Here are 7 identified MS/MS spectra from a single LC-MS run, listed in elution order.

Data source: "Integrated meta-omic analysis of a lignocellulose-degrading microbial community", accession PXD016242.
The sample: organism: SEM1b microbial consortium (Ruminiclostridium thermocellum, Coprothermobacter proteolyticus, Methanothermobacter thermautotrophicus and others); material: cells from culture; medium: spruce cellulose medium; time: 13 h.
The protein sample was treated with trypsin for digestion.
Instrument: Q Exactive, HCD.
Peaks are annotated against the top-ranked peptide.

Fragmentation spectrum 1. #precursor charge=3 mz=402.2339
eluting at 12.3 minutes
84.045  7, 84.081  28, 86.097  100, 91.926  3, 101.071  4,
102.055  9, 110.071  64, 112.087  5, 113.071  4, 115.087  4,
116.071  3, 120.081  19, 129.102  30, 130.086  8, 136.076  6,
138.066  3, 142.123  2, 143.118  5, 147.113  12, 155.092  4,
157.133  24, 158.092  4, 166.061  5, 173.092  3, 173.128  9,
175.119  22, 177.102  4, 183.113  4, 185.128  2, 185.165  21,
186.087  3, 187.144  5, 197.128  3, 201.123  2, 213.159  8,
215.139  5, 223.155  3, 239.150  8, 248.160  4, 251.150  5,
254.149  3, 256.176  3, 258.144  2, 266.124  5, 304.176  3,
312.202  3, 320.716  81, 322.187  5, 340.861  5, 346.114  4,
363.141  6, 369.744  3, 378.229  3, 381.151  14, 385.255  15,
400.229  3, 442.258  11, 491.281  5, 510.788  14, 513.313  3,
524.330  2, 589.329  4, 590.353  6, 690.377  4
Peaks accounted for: 84.045 = Q-NH3 immonium | 86.097 = L/I immonium | 101.071 = Q immonium | 110.071 = H immonium | 112.087 = R-NH3 immonium | 157.133 = a2 | 158.092 = y1-NH3 | 175.119 = y1 | 185.128 = b2 | 223.155 = int LH-CO | 251.150 = int LH | 256.176 = int VR | 266.124 = int HQ | 304.176 = b3-H2O | 312.202 = y5-NH3++ | 320.716 = y5++ | 322.187 = b3 | 340.861 = y8+++ | 378.229 = y6++ | 381.151 = int HQD | 385.255 = y3 | 442.258 = y7++ | 510.788 = y8++ | 524.330 = y4-NH3
Leading candidate: ALHQDVRPLR (0.99)
Mods: none
Elemental formula: C52H89N19O14
Monoisotopic mass: 1203.6836 Da
Precursor mass error: -3.1 ppm
Backbone bonds with an ion: 6 of 9
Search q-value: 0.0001
Order not shown by the fragments: A1-L2, V6-R7, P8-L9

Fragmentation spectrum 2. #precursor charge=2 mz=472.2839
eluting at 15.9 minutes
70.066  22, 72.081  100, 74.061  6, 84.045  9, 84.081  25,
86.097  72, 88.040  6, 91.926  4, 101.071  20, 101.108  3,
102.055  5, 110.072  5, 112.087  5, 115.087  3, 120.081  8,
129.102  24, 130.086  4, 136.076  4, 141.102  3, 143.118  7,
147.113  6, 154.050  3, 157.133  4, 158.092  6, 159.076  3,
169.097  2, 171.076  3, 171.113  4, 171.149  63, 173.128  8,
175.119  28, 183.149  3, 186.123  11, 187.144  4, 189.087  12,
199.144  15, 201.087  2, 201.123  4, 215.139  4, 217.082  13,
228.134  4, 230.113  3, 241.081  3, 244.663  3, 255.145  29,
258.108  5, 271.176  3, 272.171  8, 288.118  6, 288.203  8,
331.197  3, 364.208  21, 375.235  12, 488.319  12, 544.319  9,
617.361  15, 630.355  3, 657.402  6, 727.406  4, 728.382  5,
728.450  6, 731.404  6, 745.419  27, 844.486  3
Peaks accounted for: 72.081 = V immonium | 84.045 = E-H2O immonium | 86.097 = L/I immonium | 101.071 = Q immonium | 102.055 = E immonium | 112.087 = R-NH3 immonium | 158.092 = y1-NH3 | 171.149 = a2 | 173.128 = int IS-CO | 175.119 = y1 | 199.144 = b2 | 201.123 = int IS | 228.134 = int VQ | 230.113 = int QE-CO | 244.663 = y4++ | 258.108 = int QE | 271.176 = y2-NH3 | 288.203 = y2 | 364.208 = y6-H2O++ | 375.235 = y3 | 488.319 = y4 | 617.361 = y5 | 727.406 = y6-H2O | 745.419 = y6 | 844.486 = y7
Leading candidate: VVQEISIR (0.99)
Mods: none
Elemental formula: C41H74N12O13
Monoisotopic mass: 942.5498 Da
Precursor mass error: +3.6 ppm
Backbone bonds with an ion: 7 of 7
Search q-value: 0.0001
Order not shown by the fragments: none

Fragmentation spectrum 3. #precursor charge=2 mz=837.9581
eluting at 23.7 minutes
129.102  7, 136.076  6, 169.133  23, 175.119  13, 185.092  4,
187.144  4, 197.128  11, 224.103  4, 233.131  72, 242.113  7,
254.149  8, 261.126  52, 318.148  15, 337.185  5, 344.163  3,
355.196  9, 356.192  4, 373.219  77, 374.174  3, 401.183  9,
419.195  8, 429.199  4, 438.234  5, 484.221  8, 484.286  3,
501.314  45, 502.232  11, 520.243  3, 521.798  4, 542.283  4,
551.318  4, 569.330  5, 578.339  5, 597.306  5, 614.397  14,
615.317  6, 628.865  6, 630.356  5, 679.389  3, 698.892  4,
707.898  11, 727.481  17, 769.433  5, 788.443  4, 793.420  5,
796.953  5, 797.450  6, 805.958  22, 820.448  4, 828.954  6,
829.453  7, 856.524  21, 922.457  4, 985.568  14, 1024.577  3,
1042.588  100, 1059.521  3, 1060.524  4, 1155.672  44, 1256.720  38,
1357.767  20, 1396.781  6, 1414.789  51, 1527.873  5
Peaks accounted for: 175.119 = y1 | 197.128 = b2-CH4SO | 233.131 = a2 | 254.149 = b3-CH4SO | 261.126 = b2 | 318.148 = b3 | 355.196 = b4-CH4SO | 356.192 = y3-NH3 | 373.219 = y3 | 401.183 = b4-H2O | 419.195 = b4 | 429.199 = int LGEE | 484.286 = y4-NH3 | 501.314 = y4 | 502.232 = b5-H2O | 520.243 = b5 | 521.798 = y9++ | 569.330 = y10-H2O++ | 578.339 = y10++ | 614.397 = y5 | 615.317 = b6-H2O | 628.865 = y11++ | 679.389 = y12++ | 698.892 = y13-H2O++ | 707.898 = y13++ | 727.481 = y6 | 805.958 = prec-CH4SO++ | 828.954 = prec-H2O++ | 829.453 = prec-H2O++ isotope | 856.524 = y7 | 985.568 = y8 | 1024.577 = y9-H2O | 1042.588 = y9 | 1155.672 = y10 | 1256.720 = y11 | 1357.767 = y12 | 1396.781 = y13-H2O | 1414.789 = y13 | 1527.873 = y14
Leading candidate: M[Oxidation]LGTTLGEELIKPTR (0.99)
Mods: oxidation on M1
Elemental formula: C72H127N19O24S
Monoisotopic mass: 1673.9022 Da
Precursor mass error: -0.3 ppm
Backbone bonds with an ion: 13 of 14
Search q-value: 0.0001
Order not shown by the fragments: P13-T14
Likely interfering peptide: YFGHGLGHGIGLQIHEYPSLSAR/3 at m/z 837.10, with 630.356 = y6 | 793.420 = y7 | 922.457 = y8 | 1059.521 = y9

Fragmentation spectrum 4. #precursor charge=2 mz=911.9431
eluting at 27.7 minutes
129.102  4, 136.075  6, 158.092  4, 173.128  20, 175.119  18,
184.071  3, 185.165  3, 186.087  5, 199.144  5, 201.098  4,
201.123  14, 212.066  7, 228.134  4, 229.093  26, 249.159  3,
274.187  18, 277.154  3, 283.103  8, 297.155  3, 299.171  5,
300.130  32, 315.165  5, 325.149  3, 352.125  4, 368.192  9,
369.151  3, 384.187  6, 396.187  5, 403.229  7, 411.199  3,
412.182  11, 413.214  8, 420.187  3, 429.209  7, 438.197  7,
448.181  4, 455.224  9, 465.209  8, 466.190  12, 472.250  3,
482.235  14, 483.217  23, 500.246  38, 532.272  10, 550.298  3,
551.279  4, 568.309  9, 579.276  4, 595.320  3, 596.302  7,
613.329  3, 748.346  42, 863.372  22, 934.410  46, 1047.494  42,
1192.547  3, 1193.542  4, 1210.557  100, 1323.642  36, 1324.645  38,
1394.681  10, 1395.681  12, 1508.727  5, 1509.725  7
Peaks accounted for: 136.075 = Y immonium | 158.092 = y1-NH3 | 173.128 = a2 | 175.119 = y1 | 186.087 = int NA | 201.098 = int NN-CO | 201.123 = b2 | 228.134 = int LN | 229.093 = int NN | 249.159 = int IY-CO | 274.187 = y2 | 277.154 = int IY | 297.155 = b3-H2O | 299.171 = int NAI | 300.130 = int NNA | 315.165 = b3 | 403.229 = y3 | 411.199 = b4-H2O | 412.182 = b4-NH3 | 413.214 = int LNNA | 429.209 = b4 | 472.250 = a5 | 482.235 = b5-H2O | 483.217 = b5-NH3 | 500.246 = b5 | 532.272 = y4 | 595.320 = b6-H2O | 596.302 = b6-NH3 | 613.329 = b6 | 748.346 = y6 | 863.372 = y7 | 934.410 = y8 | 1047.494 = y9 | 1192.547 = y10-H2O | 1193.542 = y10-H2O isotope | 1210.557 = y10 | 1323.642 = y11 | 1324.645 = y11 isotope | 1394.681 = y12 | 1395.681 = y12 isotope | 1508.727 = y13 | 1509.725 = y13 isotope
Leading candidate: SLNNAIYLADSEEEVR (0.99)
Mods: none
Elemental formula: C77H123N21O30
Monoisotopic mass: 1821.8745 Da
Precursor mass error: -1.5 ppm
Backbone bonds with an ion: 13 of 15
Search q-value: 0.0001
Order not shown by the fragments: S1-L2, S11-E12

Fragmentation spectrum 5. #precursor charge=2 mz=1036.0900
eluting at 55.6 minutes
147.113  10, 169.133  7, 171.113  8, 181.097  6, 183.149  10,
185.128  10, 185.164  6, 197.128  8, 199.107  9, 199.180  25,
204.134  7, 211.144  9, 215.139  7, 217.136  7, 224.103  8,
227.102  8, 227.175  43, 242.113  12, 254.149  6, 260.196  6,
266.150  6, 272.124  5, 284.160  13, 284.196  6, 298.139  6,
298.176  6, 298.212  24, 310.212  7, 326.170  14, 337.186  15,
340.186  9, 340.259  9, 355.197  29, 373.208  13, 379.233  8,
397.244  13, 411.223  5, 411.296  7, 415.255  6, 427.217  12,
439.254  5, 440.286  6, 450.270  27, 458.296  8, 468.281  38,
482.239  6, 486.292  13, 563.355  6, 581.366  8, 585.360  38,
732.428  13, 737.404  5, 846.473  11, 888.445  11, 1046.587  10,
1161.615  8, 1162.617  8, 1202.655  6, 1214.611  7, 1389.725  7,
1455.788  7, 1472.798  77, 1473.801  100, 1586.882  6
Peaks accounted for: 147.113 = y1 | 199.180 = a2 | 227.175 = b2 | 260.196 = y2 | 298.212 = b3 | 326.170 = int PEV | 373.208 = int LAST | 427.217 = int PTLD | 439.254 = int PEVI | 458.296 = a5 | 468.281 = b5-H2O | 486.292 = b5 | 581.366 = b6-H2O | 585.360 = y5 | 732.428 = y6 | 846.473 = y7 | 1046.587 = y9 | 1161.615 = y10 | 1162.617 = y10 isotope | 1472.798 = y13 | 1473.801 = y13 isotope
Leading candidate: ILASTIPTLDSLNFPEVIK (0.99)
Mods: none
Elemental formula: C96H159N21O29
Monoisotopic mass: 2070.1613 Da
Precursor mass error: +2.0 ppm
Backbone bonds with an ion: 11 of 18
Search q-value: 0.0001
Order not shown by the fragments: S4-T5, P7-L9, S11-L12, P15-V17

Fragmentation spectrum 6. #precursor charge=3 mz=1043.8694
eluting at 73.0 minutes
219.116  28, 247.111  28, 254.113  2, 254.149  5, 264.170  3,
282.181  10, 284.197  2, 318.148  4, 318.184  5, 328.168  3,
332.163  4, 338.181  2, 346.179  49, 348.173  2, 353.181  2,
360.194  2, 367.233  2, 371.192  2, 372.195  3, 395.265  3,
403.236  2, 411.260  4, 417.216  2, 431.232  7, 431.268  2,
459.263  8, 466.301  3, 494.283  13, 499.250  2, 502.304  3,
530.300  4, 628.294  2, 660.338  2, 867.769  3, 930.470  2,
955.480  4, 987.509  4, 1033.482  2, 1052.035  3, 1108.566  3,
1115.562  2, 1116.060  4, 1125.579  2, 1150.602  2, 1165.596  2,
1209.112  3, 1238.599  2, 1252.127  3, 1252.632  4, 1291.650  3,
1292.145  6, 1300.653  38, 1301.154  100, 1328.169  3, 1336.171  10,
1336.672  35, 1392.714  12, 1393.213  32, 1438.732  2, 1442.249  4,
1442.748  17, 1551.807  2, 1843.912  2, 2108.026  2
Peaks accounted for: 219.116 = a2 | 247.111 = b2 | 282.181 = b3-CH4SO | 284.197 = int VLA | 318.184 = a3 | 328.168 = b3-H2O | 332.163 = y5-NH3++ | 338.181 = y2 | 346.179 = b3 | 353.181 = int QEL-H2O | 371.192 = int QEL | 395.265 = b4-CH4SO | 431.268 = a4 | 459.263 = b4 | 466.301 = b5-CH4SO | 494.283 = y3 | 499.250 = int PSSVQ | 502.304 = a5 | 530.300 = b5 | 628.294 = int PSSVQE | 930.470 = y15++ | 1115.562 = y18++ | 1116.060 = y18++ isotope | 1125.579 = y9 | 1252.127 = y21++ | 1252.632 = y21++ isotope | 1291.650 = y22-H2O++ | 1292.145 = y22-NH3++ | 1300.653 = y22++ | 1301.154 = y22++ isotope | 1336.171 = y23++ | 1336.672 = y11-NH3 | 1392.714 = y24++ | 1393.213 = y24++ isotope | 1442.249 = y25++
Leading candidate: M[Oxidation]VVLAPSSVQELYELTVEAFNIADRYR (0.90)
Mods: oxidation on M1
Elemental formula: C140H221N35O44S
Monoisotopic mass: 3128.5852 Da
Precursor mass error: +0.4 ppm
Backbone bonds with an ion: 10 of 26
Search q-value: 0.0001
Order not shown by the fragments: M1-V2, S7-V9, Q10-L12, Y13-E18, A19-D24, Y26-R27

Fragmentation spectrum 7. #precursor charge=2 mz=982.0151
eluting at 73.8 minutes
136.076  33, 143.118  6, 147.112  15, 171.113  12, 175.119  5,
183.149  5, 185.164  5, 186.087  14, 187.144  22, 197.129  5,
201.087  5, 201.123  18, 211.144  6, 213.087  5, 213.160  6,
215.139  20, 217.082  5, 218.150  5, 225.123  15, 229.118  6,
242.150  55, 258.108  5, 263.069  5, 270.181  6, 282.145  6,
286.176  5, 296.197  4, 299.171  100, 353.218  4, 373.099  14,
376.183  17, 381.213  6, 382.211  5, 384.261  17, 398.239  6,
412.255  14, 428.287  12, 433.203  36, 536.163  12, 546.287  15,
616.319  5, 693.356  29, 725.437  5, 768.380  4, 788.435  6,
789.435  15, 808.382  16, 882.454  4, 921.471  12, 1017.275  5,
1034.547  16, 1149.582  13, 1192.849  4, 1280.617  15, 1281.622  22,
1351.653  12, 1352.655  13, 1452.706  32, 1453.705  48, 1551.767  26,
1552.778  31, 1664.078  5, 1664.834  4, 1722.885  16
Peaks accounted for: 143.118 = int GI-CO | 147.112 = y1 | 171.113 = int GI | 185.164 = int IV-CO | 186.087 = int QG | 201.123 = int VT | 213.160 = int IV | 225.123 = b2-NH3 | 229.118 = int DI | 242.150 = b2 | 270.181 = int GIV | 282.145 = b3-NH3 | 299.171 = b3 | 376.183 = y4 | 384.261 = a4 | 398.239 = int QGIV | 412.255 = b4 | 433.203 = y5 | 546.287 = y6 | 693.356 = y7 | 808.382 = y8 | 921.471 = y9 | 1034.547 = y10 | 1149.582 = y11 | 1280.617 = y12 | 1281.622 = y12 isotope | 1351.653 = y13 | 1352.655 = y13 isotope | 1452.706 = y14 | 1453.705 = y14 isotope | 1551.767 = y15 | 1552.778 = y15 isotope
Leading candidate: LQGIVTAMDILDFLGGGDK (0.99)
Mods: none
Elemental formula: C87H143N21O28S
Monoisotopic mass: 1962.0132 Da
Precursor mass error: +1.2 ppm
Backbone bonds with an ion: 15 of 18
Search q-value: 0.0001
Order not shown by the fragments: L1-Q2, G16-D18